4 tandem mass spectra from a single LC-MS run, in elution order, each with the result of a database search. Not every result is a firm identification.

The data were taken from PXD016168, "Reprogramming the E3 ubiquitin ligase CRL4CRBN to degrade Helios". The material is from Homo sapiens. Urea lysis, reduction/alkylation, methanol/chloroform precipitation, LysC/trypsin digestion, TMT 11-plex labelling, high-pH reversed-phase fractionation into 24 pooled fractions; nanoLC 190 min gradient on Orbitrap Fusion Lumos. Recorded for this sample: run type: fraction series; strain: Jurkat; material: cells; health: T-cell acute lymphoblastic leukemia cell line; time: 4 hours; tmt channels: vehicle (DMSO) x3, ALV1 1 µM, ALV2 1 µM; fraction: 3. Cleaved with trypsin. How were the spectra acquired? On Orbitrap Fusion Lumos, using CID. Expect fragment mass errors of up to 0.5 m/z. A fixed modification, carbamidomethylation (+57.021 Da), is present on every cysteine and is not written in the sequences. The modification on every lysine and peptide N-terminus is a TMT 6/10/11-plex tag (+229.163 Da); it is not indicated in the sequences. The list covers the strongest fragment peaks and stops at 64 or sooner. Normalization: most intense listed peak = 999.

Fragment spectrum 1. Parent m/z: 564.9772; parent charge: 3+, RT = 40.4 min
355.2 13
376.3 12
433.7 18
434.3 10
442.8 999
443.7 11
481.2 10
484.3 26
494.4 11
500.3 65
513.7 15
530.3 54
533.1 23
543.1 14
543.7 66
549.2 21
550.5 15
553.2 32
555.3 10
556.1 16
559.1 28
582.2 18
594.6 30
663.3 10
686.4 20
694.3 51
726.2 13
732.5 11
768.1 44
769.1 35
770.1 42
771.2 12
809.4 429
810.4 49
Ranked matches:
  GMFEDPTRPGK, probability 0.90
Mods: only the fixed ones; Mass error: +1.6 ppm; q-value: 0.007; Protein: Transcription factor E2F2 (E2F2, Q14209); Taxon: Homo sapiens
Assigned peaks:
442.8  y6²⁺
500.3  y7²⁺
530.3  y3
694.3  b4
809.4  b5
810.4  b5 iso1

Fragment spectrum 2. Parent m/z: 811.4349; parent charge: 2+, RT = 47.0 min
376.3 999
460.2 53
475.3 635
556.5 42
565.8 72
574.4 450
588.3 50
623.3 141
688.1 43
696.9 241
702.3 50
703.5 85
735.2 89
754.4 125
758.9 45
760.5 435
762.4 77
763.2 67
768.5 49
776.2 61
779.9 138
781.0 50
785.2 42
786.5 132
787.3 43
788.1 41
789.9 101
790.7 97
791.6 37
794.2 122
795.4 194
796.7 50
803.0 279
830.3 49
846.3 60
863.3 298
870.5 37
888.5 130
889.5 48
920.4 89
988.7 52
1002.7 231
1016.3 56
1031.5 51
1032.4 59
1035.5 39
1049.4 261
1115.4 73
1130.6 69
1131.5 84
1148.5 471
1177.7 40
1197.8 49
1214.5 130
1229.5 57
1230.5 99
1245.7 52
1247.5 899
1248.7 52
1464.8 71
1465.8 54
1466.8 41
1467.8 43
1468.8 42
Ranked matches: none found

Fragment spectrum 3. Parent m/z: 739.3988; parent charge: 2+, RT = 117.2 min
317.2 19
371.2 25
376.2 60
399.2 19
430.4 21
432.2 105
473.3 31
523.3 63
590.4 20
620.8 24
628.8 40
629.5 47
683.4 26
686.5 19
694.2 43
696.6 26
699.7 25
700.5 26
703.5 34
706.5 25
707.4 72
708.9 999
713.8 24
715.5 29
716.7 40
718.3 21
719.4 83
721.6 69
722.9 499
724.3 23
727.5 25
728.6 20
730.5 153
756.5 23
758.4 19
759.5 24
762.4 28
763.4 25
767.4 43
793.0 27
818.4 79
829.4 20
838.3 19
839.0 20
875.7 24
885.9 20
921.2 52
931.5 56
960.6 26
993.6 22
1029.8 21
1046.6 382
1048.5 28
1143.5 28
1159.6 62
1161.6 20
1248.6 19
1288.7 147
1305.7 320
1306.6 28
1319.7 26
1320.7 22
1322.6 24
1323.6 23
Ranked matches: no confident match

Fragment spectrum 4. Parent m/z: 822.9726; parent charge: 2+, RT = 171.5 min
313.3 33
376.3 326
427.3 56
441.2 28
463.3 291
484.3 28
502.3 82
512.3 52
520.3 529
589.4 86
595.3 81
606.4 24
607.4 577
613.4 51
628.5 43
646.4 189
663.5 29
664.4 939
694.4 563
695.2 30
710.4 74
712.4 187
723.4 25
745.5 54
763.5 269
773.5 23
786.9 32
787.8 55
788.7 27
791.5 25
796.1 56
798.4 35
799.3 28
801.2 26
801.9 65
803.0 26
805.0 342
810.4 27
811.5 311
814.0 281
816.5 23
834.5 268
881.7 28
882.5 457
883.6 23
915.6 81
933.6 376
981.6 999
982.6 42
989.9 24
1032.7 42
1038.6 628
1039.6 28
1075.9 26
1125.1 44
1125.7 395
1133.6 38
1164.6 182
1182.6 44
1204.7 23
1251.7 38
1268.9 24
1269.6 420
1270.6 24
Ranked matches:
  NLGAPEGIGSGSK, probability 0.75
Assigned peaks:
376.3  y1
463.3  y2
502.3  y3-H2O
520.3  y3
589.4  y4-H2O
595.3  y11²⁺
607.4  y4
646.4  y5-H2O
664.4  y5
811.5  b6
814.0  parent-H2O²⁺
816.5  y7-H2O
834.5  y7
981.6  b8
982.6  b8 iso1
1038.6  b9
1039.6  b9 iso1
1125.7  b10
1164.6  b11-H2O
1182.6  b11
1251.7  b12-H2O
1269.6  b12
1270.6  b12 iso1